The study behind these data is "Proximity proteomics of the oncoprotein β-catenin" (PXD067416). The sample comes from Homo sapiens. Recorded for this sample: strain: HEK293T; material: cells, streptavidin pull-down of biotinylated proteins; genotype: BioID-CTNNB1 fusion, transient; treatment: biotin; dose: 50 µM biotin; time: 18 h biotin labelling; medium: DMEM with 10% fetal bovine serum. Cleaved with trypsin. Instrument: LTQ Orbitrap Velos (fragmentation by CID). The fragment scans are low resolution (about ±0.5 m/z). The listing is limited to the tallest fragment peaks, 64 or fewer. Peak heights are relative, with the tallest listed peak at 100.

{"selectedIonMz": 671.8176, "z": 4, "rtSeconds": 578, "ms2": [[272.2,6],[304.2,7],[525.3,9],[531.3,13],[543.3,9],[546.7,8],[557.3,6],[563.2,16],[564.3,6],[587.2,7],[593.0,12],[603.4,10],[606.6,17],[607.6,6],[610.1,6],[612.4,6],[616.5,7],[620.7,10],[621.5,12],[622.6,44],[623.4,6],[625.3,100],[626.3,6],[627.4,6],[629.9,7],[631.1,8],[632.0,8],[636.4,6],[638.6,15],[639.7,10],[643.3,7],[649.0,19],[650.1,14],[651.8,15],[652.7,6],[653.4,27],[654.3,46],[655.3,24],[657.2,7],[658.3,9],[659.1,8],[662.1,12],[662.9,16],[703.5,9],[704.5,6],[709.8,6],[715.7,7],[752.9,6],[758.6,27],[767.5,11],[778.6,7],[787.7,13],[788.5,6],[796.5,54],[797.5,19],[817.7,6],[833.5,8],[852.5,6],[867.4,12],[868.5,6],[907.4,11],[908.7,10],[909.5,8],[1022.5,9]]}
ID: ADSHKEQAPKPSEQKDSEQGSGQSK picked at isotope +1
Reliability: 0.40
Other contenders: ADSHKEQ(deam)APKPSEQKDSEQGSGQSK, probability 0.35; ADSHKEQAPKPSEQ(deam)KDSEQGSGQSK, probability 0.05
Protein match: Protein PRRC2B (PRRC2B, Q5JSZ5)
Position in protein: 1711-1735
Observed mass: 2683.241 Da (M+1 peak)
Labelled peaks under the best match: [(563.2, "y6+"), (907.4, "y9+"), (1022.5, "y10+"), (796.5, "y15++"), (606.6, "y17+++"), (867.4, "b8+"), (546.7, "b10++"), (703.5, "b13++"), (767.5, "b14++"), (758.6, "y21+++ or b14-H2O++"), (564.3, "y6+ isotope"), (868.5, "b8+ isotope")]